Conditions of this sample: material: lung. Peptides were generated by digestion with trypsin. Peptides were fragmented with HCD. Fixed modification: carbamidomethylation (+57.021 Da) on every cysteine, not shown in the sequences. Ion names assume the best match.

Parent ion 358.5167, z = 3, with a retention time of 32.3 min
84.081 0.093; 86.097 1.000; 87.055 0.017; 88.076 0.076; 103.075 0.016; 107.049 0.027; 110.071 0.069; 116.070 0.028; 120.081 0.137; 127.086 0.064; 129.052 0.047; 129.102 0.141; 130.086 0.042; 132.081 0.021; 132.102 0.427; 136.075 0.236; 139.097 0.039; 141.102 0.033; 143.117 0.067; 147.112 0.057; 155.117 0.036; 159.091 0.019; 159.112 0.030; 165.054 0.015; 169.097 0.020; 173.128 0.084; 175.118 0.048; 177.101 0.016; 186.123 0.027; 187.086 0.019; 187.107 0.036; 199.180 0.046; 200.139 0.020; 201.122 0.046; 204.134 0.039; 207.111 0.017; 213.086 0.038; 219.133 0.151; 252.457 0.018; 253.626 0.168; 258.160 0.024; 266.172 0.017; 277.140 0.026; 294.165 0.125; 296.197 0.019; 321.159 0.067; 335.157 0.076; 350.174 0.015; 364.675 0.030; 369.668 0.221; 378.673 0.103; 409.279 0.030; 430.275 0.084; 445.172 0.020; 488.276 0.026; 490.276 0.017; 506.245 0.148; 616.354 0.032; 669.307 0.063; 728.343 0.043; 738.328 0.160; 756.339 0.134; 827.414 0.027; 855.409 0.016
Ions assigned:
  132.102 y1
  219.133 y2
  294.165 b2
  506.245 b4
  253.626 b4(2+)
  669.307 b5
  335.157 b5(2+)
  756.339 b6
  378.673 b6(2+)
  855.409 b7
  201.122 y2-H2O
  277.140 b2-NH3
  187.107 b3-H2O(2+)
  738.328 b6-H2O
  369.668 b6-H2O(2+)
  266.172 a2
  728.343 a6
  827.414 a7
  213.086 int(PD)
  86.097 Imm-L/I
  110.071 Imm-H
  136.075 Imm-Y
Peptide call: RHPDYSVSL
Reliability: confident, 99%
PTMs: none; Formula: C47H72N14O15; Monoisotopic mass: 1072.5302 Da; Precursor mass error: -1.8 ppm; Intensity explained: 66%; Cleavages seen: 6 of 8; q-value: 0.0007; Measured neutral mass: 1072.528 Da; Termini: one end was not made by the enzyme